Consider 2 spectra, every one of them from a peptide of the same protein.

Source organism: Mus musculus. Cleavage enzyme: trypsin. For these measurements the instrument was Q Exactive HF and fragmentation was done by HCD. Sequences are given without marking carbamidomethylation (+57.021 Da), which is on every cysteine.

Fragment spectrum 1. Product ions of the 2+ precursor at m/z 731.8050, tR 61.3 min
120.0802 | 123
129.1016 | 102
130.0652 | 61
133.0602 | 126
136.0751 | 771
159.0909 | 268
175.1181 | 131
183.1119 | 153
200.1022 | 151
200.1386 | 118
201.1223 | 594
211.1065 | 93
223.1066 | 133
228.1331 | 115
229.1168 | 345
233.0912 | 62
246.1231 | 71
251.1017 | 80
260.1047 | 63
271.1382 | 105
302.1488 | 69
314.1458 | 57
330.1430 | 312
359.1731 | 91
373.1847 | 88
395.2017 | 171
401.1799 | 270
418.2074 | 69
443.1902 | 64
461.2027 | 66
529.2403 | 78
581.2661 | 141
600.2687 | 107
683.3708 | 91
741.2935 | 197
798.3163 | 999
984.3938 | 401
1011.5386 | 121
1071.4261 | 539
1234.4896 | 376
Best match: EVYSWGCGEYGR (prob. 99%)
Assigned peaks:
mz,ion
136.0751,immonium Y
159.0909,immonium W
175.1181,y(1)
201.1223,a(2)
211.1065,b(2)-18
223.1066,int YS-28
229.1168,b(2)
233.0912,int YS-18
251.1017,int YS
395.2017,y(3)
461.2027,b(4)-18
581.2661,y(5)
741.2935,y(6)
798.3163,y(7)
984.3938,y(8)
1071.4261,y(9)
1234.4896,y(10)

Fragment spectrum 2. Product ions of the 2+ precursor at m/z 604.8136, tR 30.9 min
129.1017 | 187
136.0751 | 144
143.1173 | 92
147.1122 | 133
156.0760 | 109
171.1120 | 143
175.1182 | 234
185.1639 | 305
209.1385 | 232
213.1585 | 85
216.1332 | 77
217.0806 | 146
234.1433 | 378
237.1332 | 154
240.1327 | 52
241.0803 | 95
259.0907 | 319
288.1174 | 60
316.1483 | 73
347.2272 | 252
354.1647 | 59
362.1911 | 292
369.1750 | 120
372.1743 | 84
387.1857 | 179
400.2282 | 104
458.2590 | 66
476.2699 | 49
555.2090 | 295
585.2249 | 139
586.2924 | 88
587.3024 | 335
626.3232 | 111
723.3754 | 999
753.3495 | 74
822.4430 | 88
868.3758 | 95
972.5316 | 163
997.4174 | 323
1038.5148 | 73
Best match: VASEVPPEPQR (prob. 99%)
Assigned peaks:
mz,ion
143.1173,a(2)
171.1120,b(2)
175.1182,y(1)
240.1327,b(3)-18
288.1174,int ASE
316.1483,int SEV
362.1911,y(6)^2
369.1750,b(4)-18
387.1857,b(4)
400.2282,y(3)
626.3232,y(5)
723.3754,y(6)
822.4430,y(7)
1038.5148,y(9)

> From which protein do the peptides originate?
Serine/threonine-protein kinase Nek9 (Nek9, Q8K1R7).

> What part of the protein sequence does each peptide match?
EVYSWGCGEYGR (500-511), VASEVPPEPQR (860-870).

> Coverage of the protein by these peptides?
23 of its 984 residues (2%).